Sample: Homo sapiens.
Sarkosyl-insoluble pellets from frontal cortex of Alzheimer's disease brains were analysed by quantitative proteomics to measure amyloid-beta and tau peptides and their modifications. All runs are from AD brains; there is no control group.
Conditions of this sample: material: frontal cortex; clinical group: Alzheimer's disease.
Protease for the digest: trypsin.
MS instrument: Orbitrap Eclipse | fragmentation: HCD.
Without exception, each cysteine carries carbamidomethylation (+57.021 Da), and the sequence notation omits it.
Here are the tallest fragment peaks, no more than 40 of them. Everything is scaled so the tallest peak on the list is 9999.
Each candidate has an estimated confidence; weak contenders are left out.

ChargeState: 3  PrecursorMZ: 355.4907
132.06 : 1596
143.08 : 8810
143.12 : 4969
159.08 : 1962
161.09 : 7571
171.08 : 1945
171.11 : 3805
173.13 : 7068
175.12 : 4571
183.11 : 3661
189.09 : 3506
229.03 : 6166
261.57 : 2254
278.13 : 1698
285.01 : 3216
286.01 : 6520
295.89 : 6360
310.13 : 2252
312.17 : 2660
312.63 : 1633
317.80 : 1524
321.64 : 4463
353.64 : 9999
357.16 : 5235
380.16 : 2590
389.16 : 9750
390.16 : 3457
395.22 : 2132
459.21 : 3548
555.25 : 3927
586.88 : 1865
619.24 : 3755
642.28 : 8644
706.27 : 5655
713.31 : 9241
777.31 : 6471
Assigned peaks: {"161.09": "a2", "171.08": "b2-18", "175.12": "y1", "189.09": "b2", "278.13": "y4-64^2+", "310.13": "y4^2+", "312.17": "y2", "321.64": "y5-64^2+", "353.64": "y5^2+", "357.16": "y6-64^2+", "380.16": "y6-18^2+", "389.16": "y6^2+", "395.22": "y3-64", "459.21": "y3", "555.25": "y4-64", "619.24": "y4", "642.28": "y5-64", "706.27": "y5", "713.31": "y6-64", "777.31": "y6"}
Putative peptide: STVASCM(+15.99)HR
Match probability: 99%
Not ruled out: none close
Formula: C40H69N15O15S2
Monoisotopic mass: 1063.4539 Da
Precursor mass error: -3.4 ppm
Intensity explained: 61%
Bonds covered: 7 of 8
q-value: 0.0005
From protein: Calcium/calmodulin-dependent protein kinase type II subunit alpha (CAMK2A, Q9UQM7)
Protein positions: 275-283
Organism: Homo sapiens
Precursor neutral mass: 1063.450 Da